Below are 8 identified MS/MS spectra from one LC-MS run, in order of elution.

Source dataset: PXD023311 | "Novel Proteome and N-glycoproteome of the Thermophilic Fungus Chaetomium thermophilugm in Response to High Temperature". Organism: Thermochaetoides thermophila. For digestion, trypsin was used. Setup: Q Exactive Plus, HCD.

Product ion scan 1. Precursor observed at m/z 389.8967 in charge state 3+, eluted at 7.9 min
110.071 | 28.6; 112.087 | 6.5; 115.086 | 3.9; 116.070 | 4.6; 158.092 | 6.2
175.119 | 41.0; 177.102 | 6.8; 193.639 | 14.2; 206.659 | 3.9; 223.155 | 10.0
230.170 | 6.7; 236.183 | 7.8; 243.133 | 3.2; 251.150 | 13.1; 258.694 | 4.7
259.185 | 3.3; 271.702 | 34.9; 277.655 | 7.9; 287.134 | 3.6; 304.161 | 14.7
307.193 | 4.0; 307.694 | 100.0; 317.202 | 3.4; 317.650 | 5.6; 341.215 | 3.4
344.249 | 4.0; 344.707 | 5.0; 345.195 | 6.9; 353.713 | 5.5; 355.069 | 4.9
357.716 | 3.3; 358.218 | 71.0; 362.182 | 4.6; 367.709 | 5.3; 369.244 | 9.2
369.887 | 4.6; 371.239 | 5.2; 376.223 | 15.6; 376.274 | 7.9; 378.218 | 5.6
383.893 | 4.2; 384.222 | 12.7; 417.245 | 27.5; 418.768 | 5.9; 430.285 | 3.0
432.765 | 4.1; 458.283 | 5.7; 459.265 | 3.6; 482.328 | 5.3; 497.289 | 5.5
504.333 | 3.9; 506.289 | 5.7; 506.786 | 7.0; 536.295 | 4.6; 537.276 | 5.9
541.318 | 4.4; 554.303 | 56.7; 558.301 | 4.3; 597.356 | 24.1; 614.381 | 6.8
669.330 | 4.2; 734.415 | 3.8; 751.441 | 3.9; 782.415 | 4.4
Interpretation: (tmt)-RLDHLER (confidence 99%)
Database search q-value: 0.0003
Order taken from the database: none
Fragment matches:
110.071 | 28.6 (Imm-H); 112.087 | 6.5 (Imm-R-NH3); 115.086 | 3.9 (?); 116.070 | 4.6 (?); 158.092 | 6.2 (y1-NH3)
175.119 | 41.0 (y1); 177.102 | 6.8 (?); 193.639 | 14.2 (b1++); 206.659 | 3.9 (?); 223.155 | 10.0 (int HL-CO)
230.170 | 6.7 (cleaved tag); 236.183 | 7.8 (?); 243.133 | 3.2 (int LE); 251.150 | 13.1 (int HL); 258.694 | 4.7 (?)
259.185 | 3.3 (?); 271.702 | 34.9 (?); 277.655 | 7.9 (y4++); 287.134 | 3.6 (y2-NH3); 304.161 | 14.7 (y2)
307.193 | 4.0 (?); 307.694 | 100.0 (b3++); 317.202 | 3.4 (?); 317.650 | 5.6 (?); 341.215 | 3.4 (?)
344.249 | 4.0 (?); 344.707 | 5.0 (?); 345.195 | 6.9 (?); 353.713 | 5.5 (?); 355.069 | 4.9 (?)
357.716 | 3.3 (?); 358.218 | 71.0 (?); 362.182 | 4.6 (?); 367.709 | 5.3 (b4-NH3++); 369.244 | 9.2 (?)
369.887 | 4.6 (?); 371.239 | 5.2 (?); 376.223 | 15.6 (b4++); 376.274 | 7.9 (?); 378.218 | 5.6 (?)
383.893 | 4.2 (precursor-H2O+++); 384.222 | 12.7 (precursor-NH3+++); 417.245 | 27.5 (y3); 418.768 | 5.9 (?); 430.285 | 3.0 (?)
432.765 | 4.1 (b5++); 458.283 | 5.7 (?); 459.265 | 3.6 (?); 482.328 | 5.3 (b2-NH3); 497.289 | 5.5 (b6++)
504.333 | 3.9 (?); 506.289 | 5.7 (?); 506.786 | 7.0 (?); 536.295 | 4.6 (y4-H2O); 537.276 | 5.9 (y4-NH3)
541.318 | 4.4 (?); 554.303 | 56.7 (y4); 558.301 | 4.3 (?); 597.356 | 24.1 (b3-NH3); 614.381 | 6.8 (b3)
669.330 | 4.2 (y5); 734.415 | 3.8 (b4-NH3); 751.441 | 3.9 (b4); 782.415 | 4.4 (y6)

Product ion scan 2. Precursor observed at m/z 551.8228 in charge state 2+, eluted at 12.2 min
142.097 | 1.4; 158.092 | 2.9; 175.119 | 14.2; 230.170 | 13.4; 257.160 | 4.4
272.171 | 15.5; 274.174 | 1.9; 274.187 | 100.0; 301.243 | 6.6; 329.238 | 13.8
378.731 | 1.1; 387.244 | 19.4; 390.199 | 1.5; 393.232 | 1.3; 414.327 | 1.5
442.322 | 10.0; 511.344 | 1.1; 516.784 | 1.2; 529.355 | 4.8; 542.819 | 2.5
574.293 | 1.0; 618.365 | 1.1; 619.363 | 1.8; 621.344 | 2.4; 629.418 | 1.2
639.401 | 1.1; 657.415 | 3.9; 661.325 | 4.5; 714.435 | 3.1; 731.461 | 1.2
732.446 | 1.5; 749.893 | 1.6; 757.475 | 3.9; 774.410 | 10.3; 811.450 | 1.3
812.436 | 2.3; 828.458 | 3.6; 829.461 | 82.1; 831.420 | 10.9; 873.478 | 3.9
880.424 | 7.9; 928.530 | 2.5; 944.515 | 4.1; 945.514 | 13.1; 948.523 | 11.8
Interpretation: (tmt)-VISQGDVR (confidence 99%)
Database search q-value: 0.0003
Order taken from the database: none
Fragment matches:
142.097 | 1.4 (?); 158.092 | 2.9 (y1-NH3); 175.119 | 14.2 (y1); 230.170 | 13.4 (cleaved tag); 257.160 | 4.4 (y2-NH3)
272.171 | 15.5 (?); 274.174 | 1.9 (?); 274.187 | 100.0 (y2); 301.243 | 6.6 (a1); 329.238 | 13.8 (b1)
378.731 | 1.1 (?); 387.244 | 19.4 (?); 390.199 | 1.5 (?); 393.232 | 1.3 (?); 414.327 | 1.5 (a2)
442.322 | 10.0 (b2); 511.344 | 1.1 (b3-H2O); 516.784 | 1.2 (?); 529.355 | 4.8 (b3); 542.819 | 2.5 (precursor-H2O++)
574.293 | 1.0 (y5); 618.365 | 1.1 (?); 619.363 | 1.8 (?); 621.344 | 2.4 (?); 629.418 | 1.2 (a4)
639.401 | 1.1 (b4-H2O); 657.415 | 3.9 (b4); 661.325 | 4.5 (y6); 714.435 | 3.1 (b5); 731.461 | 1.2 (?)
732.446 | 1.5 (?); 749.893 | 1.6 (?); 757.475 | 3.9 (?); 774.410 | 10.3 (y7); 811.450 | 1.3 (b6-H2O)
812.436 | 2.3 (b6-NH3); 828.458 | 3.6 (?); 829.461 | 82.1 (b6); 831.420 | 10.9 (?); 873.478 | 3.9 (?)
880.424 | 7.9 (?); 928.530 | 2.5 (b7); 944.515 | 4.1 (?); 945.514 | 13.1 (?); 948.523 | 11.8 (?)

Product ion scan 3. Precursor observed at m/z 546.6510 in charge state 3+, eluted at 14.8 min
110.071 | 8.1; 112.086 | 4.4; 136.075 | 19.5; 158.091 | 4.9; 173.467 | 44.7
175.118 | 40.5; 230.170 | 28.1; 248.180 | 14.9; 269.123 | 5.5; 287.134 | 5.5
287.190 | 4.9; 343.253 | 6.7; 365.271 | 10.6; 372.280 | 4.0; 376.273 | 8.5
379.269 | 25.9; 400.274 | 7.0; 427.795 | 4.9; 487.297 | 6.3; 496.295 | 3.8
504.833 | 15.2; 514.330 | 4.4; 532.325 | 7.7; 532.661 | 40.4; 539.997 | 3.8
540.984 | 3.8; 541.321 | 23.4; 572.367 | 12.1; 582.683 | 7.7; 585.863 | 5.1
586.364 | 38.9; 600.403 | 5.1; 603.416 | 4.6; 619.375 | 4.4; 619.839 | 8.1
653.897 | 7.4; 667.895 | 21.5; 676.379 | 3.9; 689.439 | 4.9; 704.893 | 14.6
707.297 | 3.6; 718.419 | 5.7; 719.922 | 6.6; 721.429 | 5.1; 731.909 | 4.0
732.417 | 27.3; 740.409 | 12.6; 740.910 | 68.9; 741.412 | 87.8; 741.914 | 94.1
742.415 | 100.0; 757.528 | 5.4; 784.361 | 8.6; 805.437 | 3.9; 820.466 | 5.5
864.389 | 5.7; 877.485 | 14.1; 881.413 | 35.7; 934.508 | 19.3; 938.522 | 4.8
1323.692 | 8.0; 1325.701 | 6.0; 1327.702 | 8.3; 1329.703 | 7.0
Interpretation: (tmt)-GIK(tmt)PPGYYER (confidence 99%)
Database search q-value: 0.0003
Order taken from the database: P5-G6
Fragment matches:
110.071 | 8.1 (?); 112.086 | 4.4 (Imm-R-NH3); 136.075 | 19.5 (Imm-Y); 158.091 | 4.9 (y1-NH3); 173.467 | 44.7 (?)
175.118 | 40.5 (y1); 230.170 | 28.1 (cleaved tag); 248.180 | 14.9 (?); 269.123 | 5.5 (?); 287.134 | 5.5 (y2-NH3)
287.190 | 4.9 (b1); 343.253 | 6.7 (?); 365.271 | 10.6 (?); 372.280 | 4.0 (a2); 376.273 | 8.5 (?)
379.269 | 25.9 (b3++); 400.274 | 7.0 (b2); 427.795 | 4.9 (b4++); 487.297 | 6.3 (?); 496.295 | 3.8 (?)
504.833 | 15.2 (b6++); 514.330 | 4.4 (?); 532.325 | 7.7 (?); 532.661 | 40.4 (?); 539.997 | 3.8 (?)
540.984 | 3.8 (?); 541.321 | 23.4 (?); 572.367 | 12.1 (?); 582.683 | 7.7 (?); 585.863 | 5.1 (?)
586.364 | 38.9 (b7++); 600.403 | 5.1 (?); 603.416 | 4.6 (?); 619.375 | 4.4 (?); 619.839 | 8.1 (y8++)
653.897 | 7.4 (?); 667.895 | 21.5 (b8++); 676.379 | 3.9 (y9++); 689.439 | 4.9 (?); 704.893 | 14.6 (?)
707.297 | 3.6 (int PPGYYE); 718.419 | 5.7 (?); 719.922 | 6.6 (?); 721.429 | 5.1 (?); 731.909 | 4.0 (?)
732.417 | 27.3 (b9++); 740.409 | 12.6 (?); 740.910 | 68.9 (?); 741.412 | 87.8 (?); 741.914 | 94.1 (?)
742.415 | 100.0 (?); 757.528 | 5.4 (b3); 784.361 | 8.6 (y6); 805.437 | 3.9 (?); 820.466 | 5.5 (?)
864.389 | 5.7 (y7-NH3); 877.485 | 14.1 (?); 881.413 | 35.7 (y7); 934.508 | 19.3 (?); 938.522 | 4.8 (?)
1323.692 | 8.0 (?); 1325.701 | 6.0 (?); 1327.702 | 8.3 (?); 1329.703 | 7.0 (?)

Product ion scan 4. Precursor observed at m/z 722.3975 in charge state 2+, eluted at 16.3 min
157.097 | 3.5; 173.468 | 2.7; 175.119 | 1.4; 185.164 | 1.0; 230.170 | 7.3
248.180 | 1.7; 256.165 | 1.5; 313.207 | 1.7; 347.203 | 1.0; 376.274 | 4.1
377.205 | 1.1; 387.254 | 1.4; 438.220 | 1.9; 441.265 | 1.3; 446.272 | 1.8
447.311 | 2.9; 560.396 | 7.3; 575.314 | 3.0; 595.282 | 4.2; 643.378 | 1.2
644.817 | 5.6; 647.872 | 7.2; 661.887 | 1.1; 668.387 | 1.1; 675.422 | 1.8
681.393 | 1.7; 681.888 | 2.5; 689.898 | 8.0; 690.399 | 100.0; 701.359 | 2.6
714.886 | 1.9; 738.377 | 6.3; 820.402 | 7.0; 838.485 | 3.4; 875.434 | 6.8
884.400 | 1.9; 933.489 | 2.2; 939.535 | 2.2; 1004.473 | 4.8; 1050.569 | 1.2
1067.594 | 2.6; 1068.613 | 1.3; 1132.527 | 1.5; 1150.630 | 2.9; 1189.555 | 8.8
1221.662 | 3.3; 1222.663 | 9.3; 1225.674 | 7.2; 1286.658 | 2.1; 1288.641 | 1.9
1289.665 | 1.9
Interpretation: (tmt)-M(ox)QTYDLAK(tmt) (confidence 90%)
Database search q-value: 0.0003
Order taken from the database: none
Fragment matches:
157.097 | 3.5 (?); 173.468 | 2.7 (?); 175.119 | 1.4 (?); 185.164 | 1.0 (?); 230.170 | 7.3 (cleaved tag)
248.180 | 1.7 (?); 256.165 | 1.5 (?); 313.207 | 1.7 (?); 347.203 | 1.0 (?); 376.274 | 4.1 (y1)
377.205 | 1.1 (b1); 387.254 | 1.4 (?); 438.220 | 1.9 (?); 441.265 | 1.3 (b2-CH4SO); 446.272 | 1.8 (?)
447.311 | 2.9 (y2); 560.396 | 7.3 (y3); 575.314 | 3.0 (?); 595.282 | 4.2 (?); 643.378 | 1.2 (?)
644.817 | 5.6 (?); 647.872 | 7.2 (?); 661.887 | 1.1 (?); 668.387 | 1.1 (?); 675.422 | 1.8 (y4)
681.393 | 1.7 (?); 681.888 | 2.5 (?); 689.898 | 8.0 (?); 690.399 | 100.0 (precursor-CH4SO++); 701.359 | 2.6 (?)
714.886 | 1.9 (?); 738.377 | 6.3 (?); 820.402 | 7.0 (b5-CH4SO); 838.485 | 3.4 (y5); 875.434 | 6.8 (?)
884.400 | 1.9 (b5); 933.489 | 2.2 (b6-CH4SO); 939.535 | 2.2 (y6); 1004.473 | 4.8 (?); 1050.569 | 1.2 (y7-NH3)
1067.594 | 2.6 (y7); 1068.613 | 1.3 (?); 1132.527 | 1.5 (?); 1150.630 | 2.9 (?); 1189.555 | 8.8 (?)
1221.662 | 3.3 (?); 1222.663 | 9.3 (?); 1225.674 | 7.2 (?); 1286.658 | 2.1 (?); 1288.641 | 1.9 (?)
1289.665 | 1.9 (?)

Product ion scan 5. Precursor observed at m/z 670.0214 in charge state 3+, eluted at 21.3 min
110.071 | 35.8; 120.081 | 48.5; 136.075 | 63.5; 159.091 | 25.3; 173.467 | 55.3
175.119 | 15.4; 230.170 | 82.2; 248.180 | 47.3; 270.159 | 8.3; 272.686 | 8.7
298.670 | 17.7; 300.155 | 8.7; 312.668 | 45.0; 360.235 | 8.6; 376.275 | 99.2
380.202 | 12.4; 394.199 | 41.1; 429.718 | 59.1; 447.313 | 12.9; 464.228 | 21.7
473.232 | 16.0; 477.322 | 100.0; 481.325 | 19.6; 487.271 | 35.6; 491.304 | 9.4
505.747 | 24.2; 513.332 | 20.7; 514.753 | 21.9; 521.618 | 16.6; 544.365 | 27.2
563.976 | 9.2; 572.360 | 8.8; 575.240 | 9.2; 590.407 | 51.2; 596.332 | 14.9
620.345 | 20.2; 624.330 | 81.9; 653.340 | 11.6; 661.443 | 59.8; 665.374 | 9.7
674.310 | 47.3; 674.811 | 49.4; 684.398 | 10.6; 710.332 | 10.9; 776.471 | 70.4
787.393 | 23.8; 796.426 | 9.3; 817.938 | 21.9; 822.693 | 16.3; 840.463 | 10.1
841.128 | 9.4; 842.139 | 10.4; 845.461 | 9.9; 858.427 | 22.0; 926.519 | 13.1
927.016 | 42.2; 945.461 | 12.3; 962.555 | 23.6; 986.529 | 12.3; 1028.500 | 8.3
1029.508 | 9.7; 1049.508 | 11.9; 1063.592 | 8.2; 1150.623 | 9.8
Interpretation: (tmt)-EQHYASTWDALTK(tmt) (confidence 99%)
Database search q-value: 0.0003
Order taken from the database: E1-Q2
Fragment matches:
110.071 | 35.8 (Imm-H); 120.081 | 48.5 (?); 136.075 | 63.5 (Imm-Y); 159.091 | 25.3 (Imm-W); 173.467 | 55.3 (?)
175.119 | 15.4 (?); 230.170 | 82.2 (cleaved tag); 248.180 | 47.3 (?); 270.159 | 8.3 (?); 272.686 | 8.7 (?)
298.670 | 17.7 (?); 300.155 | 8.7 (int DAL); 312.668 | 45.0 (b3++); 360.235 | 8.6 (?); 376.275 | 99.2 (y1)
380.202 | 12.4 (?); 394.199 | 41.1 (b4++); 429.718 | 59.1 (b5++); 447.313 | 12.9 (?); 464.228 | 21.7 (b6-H2O++)
473.232 | 16.0 (b6++); 477.322 | 100.0 (y2); 481.325 | 19.6 (?); 487.271 | 35.6 (b2); 491.304 | 9.4 (?)
505.747 | 24.2 (?); 513.332 | 20.7 (?); 514.753 | 21.9 (b7-H2O++); 521.618 | 16.6 (?); 544.365 | 27.2 (?)
563.976 | 9.2 (?); 572.360 | 8.8 (?); 575.240 | 9.2 (?); 590.407 | 51.2 (y3); 596.332 | 14.9 (a3)
620.345 | 20.2 (?); 624.330 | 81.9 (b3); 653.340 | 11.6 (?); 661.443 | 59.8 (y4); 665.374 | 9.7 (?)
674.310 | 47.3 (b9++); 674.811 | 49.4 (b9++ 13C); 684.398 | 10.6 (?); 710.332 | 10.9 (?); 776.471 | 70.4 (y5)
787.393 | 23.8 (b4); 796.426 | 9.3 (?); 817.938 | 21.9 (?); 822.693 | 16.3 (?); 840.463 | 10.1 (?)
841.128 | 9.4 (?); 842.139 | 10.4 (?); 845.461 | 9.9 (?); 858.427 | 22.0 (b5); 926.519 | 13.1 (?)
927.016 | 42.2 (?); 945.461 | 12.3 (b6); 962.555 | 23.6 (y6); 986.529 | 12.3 (?); 1028.500 | 8.3 (b7-H2O)
1029.508 | 9.7 (b7-H2O 13C); 1049.508 | 11.9 (?); 1063.592 | 8.2 (y7); 1150.623 | 9.8 (y8)

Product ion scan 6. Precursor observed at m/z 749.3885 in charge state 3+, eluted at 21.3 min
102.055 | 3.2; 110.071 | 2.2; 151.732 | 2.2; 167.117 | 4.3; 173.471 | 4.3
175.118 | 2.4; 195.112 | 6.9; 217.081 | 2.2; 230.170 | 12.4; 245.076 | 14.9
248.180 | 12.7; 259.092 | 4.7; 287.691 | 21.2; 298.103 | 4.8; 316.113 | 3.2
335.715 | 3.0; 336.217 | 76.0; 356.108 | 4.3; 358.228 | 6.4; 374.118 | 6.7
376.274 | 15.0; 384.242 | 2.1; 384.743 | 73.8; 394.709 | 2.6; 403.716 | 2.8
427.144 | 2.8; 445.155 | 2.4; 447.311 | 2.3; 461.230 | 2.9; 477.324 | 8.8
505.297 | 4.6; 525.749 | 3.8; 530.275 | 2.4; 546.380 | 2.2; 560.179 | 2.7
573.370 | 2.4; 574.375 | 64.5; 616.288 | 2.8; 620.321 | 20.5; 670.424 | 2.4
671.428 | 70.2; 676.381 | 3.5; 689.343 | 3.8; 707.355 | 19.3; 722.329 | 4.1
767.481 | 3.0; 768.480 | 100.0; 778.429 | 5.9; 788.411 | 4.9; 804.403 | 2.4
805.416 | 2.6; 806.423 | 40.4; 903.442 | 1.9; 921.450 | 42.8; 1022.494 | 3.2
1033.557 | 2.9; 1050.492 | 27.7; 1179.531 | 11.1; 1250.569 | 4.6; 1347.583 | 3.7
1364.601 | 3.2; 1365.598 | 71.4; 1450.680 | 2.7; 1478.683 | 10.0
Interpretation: (tmt)-QFDSVDEEADIPPPTK(tmt) (confidence 99%)
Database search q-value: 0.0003
Order taken from the database: none
Fragment matches:
102.055 | 3.2 (Imm-E); 110.071 | 2.2 (?); 151.732 | 2.2 (?); 167.117 | 4.3 (int PP-CO); 173.471 | 4.3 (?)
175.118 | 2.4 (?); 195.112 | 6.9 (int PP); 217.081 | 2.2 (int DE-CO); 230.170 | 12.4 (cleaved tag); 245.076 | 14.9 (int DE)
248.180 | 12.7 (?); 259.092 | 4.7 (int EE); 287.691 | 21.2 (y3++); 298.103 | 4.8 (int EAD-H2O); 316.113 | 3.2 (int EAD)
335.715 | 3.0 (?); 336.217 | 76.0 (y4++); 356.108 | 4.3 (int DEE-H2O); 358.228 | 6.4 (b1); 374.118 | 6.7 (int DEE)
376.274 | 15.0 (y1); 384.242 | 2.1 (?); 384.743 | 73.8 (y5++); 394.709 | 2.6 (?); 403.716 | 2.8 (?)
427.144 | 2.8 (?); 445.155 | 2.4 (int DEEA); 447.311 | 2.3 (?); 461.230 | 2.9 (?); 477.324 | 8.8 (y2)
505.297 | 4.6 (b2); 525.749 | 3.8 (?); 530.275 | 2.4 (?); 546.380 | 2.2 (?); 560.179 | 2.7 (?)
573.370 | 2.4 (?); 574.375 | 64.5 (y3); 616.288 | 2.8 (?); 620.321 | 20.5 (b3); 670.424 | 2.4 (?)
671.428 | 70.2 (y4); 676.381 | 3.5 (?); 689.343 | 3.8 (b4-H2O); 707.355 | 19.3 (b4); 722.329 | 4.1 (?)
767.481 | 3.0 (?); 768.480 | 100.0 (y5); 778.429 | 5.9 (a5); 788.411 | 4.9 (b5-H2O); 804.403 | 2.4 (?)
805.416 | 2.6 (y13-NH3++); 806.423 | 40.4 (b5); 903.442 | 1.9 (b6-H2O); 921.450 | 42.8 (b6); 1022.494 | 3.2 (a7)
1033.557 | 2.9 (?); 1050.492 | 27.7 (b7); 1179.531 | 11.1 (b8); 1250.569 | 4.6 (b9); 1347.583 | 3.7 (b10-H2O)
1364.601 | 3.2 (?); 1365.598 | 71.4 (b10); 1450.680 | 2.7 (a11); 1478.683 | 10.0 (b11)

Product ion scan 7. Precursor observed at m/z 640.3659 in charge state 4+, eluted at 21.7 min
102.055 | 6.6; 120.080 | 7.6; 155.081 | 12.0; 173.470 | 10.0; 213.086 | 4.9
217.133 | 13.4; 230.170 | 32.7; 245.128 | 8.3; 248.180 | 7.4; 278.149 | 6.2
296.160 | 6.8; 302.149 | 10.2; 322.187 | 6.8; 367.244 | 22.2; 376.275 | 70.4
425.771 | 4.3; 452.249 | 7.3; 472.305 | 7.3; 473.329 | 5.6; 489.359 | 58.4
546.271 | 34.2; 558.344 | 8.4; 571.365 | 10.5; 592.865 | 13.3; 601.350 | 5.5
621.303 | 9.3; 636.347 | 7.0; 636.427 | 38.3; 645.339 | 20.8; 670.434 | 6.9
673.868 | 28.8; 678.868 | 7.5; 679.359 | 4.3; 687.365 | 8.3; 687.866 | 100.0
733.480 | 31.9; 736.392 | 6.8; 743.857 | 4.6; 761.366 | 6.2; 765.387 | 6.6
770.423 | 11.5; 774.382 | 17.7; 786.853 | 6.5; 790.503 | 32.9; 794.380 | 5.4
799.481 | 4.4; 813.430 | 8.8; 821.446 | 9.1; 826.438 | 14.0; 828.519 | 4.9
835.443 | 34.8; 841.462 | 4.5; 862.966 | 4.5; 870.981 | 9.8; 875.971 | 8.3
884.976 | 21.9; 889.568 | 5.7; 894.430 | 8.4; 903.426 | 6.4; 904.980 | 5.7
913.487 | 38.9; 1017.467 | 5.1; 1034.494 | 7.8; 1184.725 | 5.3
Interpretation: (tmt)-GSGDVEENK(tmt)PPTVGPFIK(tmt) (confidence 99%)
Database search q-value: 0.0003
Order taken from the database: G1-D4, P11-T12
Fragment matches:
102.055 | 6.6 (Imm-E); 120.080 | 7.6 (Imm-F); 155.081 | 12.0 (int GP); 173.470 | 10.0 (?); 213.086 | 4.9 (?)
217.133 | 13.4 (int PF-CO); 230.170 | 32.7 (cleaved tag); 245.128 | 8.3 (int PF); 248.180 | 7.4 (?); 278.149 | 6.2 (int PPT-H2O)
296.160 | 6.8 (int PPT); 302.149 | 10.2 (int GPF); 322.187 | 6.8 (?); 367.244 | 22.2 (y4++); 376.275 | 70.4 (y1)
425.771 | 4.3 (?); 452.249 | 7.3 (int PPTVG); 472.305 | 7.3 (int NK(tmt)); 473.329 | 5.6 (?); 489.359 | 58.4 (y2)
546.271 | 34.2 (b4); 558.344 | 8.4 (?); 571.365 | 10.5 (?); 592.865 | 13.3 (y9++); 601.350 | 5.5 (int ENK(tmt))
621.303 | 9.3 (?); 636.347 | 7.0 (?); 636.427 | 38.3 (y3); 645.339 | 20.8 (b5); 670.434 | 6.9 (?)
673.868 | 28.8 (?); 678.868 | 7.5 (?); 679.359 | 4.3 (b9-NH3++); 687.365 | 8.3 (?); 687.866 | 100.0 (b9++)
733.480 | 31.9 (y4); 736.392 | 6.8 (b10++); 743.857 | 4.6 (?); 761.366 | 6.2 (?); 765.387 | 6.6 (?)
770.423 | 11.5 (?); 774.382 | 17.7 (b6); 786.853 | 6.5 (?); 790.503 | 32.9 (y5); 794.380 | 5.4 (?)
799.481 | 4.4 (?); 813.430 | 8.8 (?); 821.446 | 9.1 (?); 826.438 | 14.0 (b12-H2O++); 828.519 | 4.9 (y11++)
835.443 | 34.8 (b12++); 841.462 | 4.5 (?); 862.966 | 4.5 (?); 870.981 | 9.8 (?); 875.971 | 8.3 (b13-H2O++)
884.976 | 21.9 (b13++); 889.568 | 5.7 (y6); 894.430 | 8.4 (?); 903.426 | 6.4 (b7); 904.980 | 5.7 (b14-NH3++)
913.487 | 38.9 (b14++); 1017.467 | 5.1 (b8); 1034.494 | 7.8 (?); 1184.725 | 5.3 (y9)

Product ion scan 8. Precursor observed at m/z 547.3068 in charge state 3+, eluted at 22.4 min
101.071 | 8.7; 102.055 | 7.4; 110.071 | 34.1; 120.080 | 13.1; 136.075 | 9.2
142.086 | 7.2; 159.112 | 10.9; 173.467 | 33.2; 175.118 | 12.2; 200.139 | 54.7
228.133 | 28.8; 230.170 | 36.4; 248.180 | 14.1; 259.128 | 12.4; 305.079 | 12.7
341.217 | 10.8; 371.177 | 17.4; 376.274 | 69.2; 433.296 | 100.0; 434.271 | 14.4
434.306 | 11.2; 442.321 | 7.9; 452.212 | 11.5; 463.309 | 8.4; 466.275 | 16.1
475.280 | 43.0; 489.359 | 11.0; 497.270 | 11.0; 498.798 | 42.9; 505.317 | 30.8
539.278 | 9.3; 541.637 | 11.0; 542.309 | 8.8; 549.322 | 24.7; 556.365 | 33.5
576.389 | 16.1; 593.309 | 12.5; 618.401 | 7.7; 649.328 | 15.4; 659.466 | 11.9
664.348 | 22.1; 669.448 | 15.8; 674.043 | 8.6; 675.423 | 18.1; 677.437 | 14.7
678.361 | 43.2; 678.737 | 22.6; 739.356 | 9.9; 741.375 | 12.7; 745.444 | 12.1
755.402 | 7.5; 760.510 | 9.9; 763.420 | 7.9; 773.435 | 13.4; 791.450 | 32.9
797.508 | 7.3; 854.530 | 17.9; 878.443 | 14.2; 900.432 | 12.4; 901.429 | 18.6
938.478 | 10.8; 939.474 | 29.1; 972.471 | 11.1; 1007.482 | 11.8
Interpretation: (tmt)-LVNLAGGHTPFER (confidence 90%)
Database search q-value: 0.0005
Order taken from the database: L1-V2, T9-E12
Fragment matches:
101.071 | 8.7 (?); 102.055 | 7.4 (Imm-E); 110.071 | 34.1 (Imm-H); 120.080 | 13.1 (Imm-F); 136.075 | 9.2 (?)
142.086 | 7.2 (?); 159.112 | 10.9 (?); 173.467 | 33.2 (?); 175.118 | 12.2 (y1); 200.139 | 54.7 (?)
228.133 | 28.8 (?); 230.170 | 36.4 (cleaved tag); 248.180 | 14.1 (?); 259.128 | 12.4 (?); 305.079 | 12.7 (?)
341.217 | 10.8 (?); 371.177 | 17.4 (?); 376.274 | 69.2 (?); 433.296 | 100.0 (?); 434.271 | 14.4 (?)
434.306 | 11.2 (?); 442.321 | 7.9 (b2); 452.212 | 11.5 (?); 463.309 | 8.4 (?); 466.275 | 16.1 (?)
475.280 | 43.0 (?); 489.359 | 11.0 (?); 497.270 | 11.0 (?); 498.798 | 42.9 (?); 505.317 | 30.8 (?)
539.278 | 9.3 (?); 541.637 | 11.0 (precursor-NH3+++); 542.309 | 8.8 (?); 549.322 | 24.7 (?); 556.365 | 33.5 (b3)
576.389 | 16.1 (?); 593.309 | 12.5 (?); 618.401 | 7.7 (?); 649.328 | 15.4 (y5); 659.466 | 11.9 (?)
664.348 | 22.1 (?); 669.448 | 15.8 (b4); 674.043 | 8.6 (?); 675.423 | 18.1 (?); 677.437 | 14.7 (?)
678.361 | 43.2 (?); 678.737 | 22.6 (?); 739.356 | 9.9 (?); 741.375 | 12.7 (?); 745.444 | 12.1 (?)
755.402 | 7.5 (?); 760.510 | 9.9 (?); 763.420 | 7.9 (?); 773.435 | 13.4 (?); 791.450 | 32.9 (?)
797.508 | 7.3 (b6); 854.530 | 17.9 (b7); 878.443 | 14.2 (?); 900.432 | 12.4 (y8); 901.429 | 18.6 (?)
938.478 | 10.8 (?); 939.474 | 29.1 (?); 972.471 | 11.1 (?); 1007.482 | 11.8 (?)